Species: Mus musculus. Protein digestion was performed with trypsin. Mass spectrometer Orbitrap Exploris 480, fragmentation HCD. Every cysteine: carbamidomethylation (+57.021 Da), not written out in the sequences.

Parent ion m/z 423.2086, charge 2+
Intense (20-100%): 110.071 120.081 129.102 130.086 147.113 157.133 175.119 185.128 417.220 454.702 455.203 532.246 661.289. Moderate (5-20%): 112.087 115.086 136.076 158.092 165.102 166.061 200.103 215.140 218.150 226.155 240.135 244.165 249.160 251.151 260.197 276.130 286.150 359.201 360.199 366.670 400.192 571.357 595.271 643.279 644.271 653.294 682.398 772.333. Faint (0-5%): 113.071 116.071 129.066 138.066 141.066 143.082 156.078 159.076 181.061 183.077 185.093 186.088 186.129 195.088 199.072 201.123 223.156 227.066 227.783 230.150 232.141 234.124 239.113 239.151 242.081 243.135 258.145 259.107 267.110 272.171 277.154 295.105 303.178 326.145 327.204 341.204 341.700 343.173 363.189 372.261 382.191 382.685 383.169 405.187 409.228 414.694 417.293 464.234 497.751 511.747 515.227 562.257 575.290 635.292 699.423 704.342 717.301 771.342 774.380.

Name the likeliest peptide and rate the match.
ALEDGGQR
ID confidence: confident

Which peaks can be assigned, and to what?
  157.133 a2
  661.289 y6
  417.220 y4
  532.246 y5
  175.119 y1
  185.128 b2
  643.279 y6-H2O
  158.092 y1-NH3
  653.294 b7-H2O
  286.150 y2-NH3
  400.192 y4-NH3
  112.087 immonium R-NH3
  360.199 y3
  774.380 y7
  303.178 y2
  414.694 parent-NH3^2
  343.173 y3-NH3

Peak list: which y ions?
y1, y2, y3, y4, y5, y6 and y7.

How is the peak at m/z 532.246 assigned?
Peak at m/z 532.246, assigned y5: the last 5 residues (DGGQR), charge 1+.

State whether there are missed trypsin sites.
Missed cleavages: none.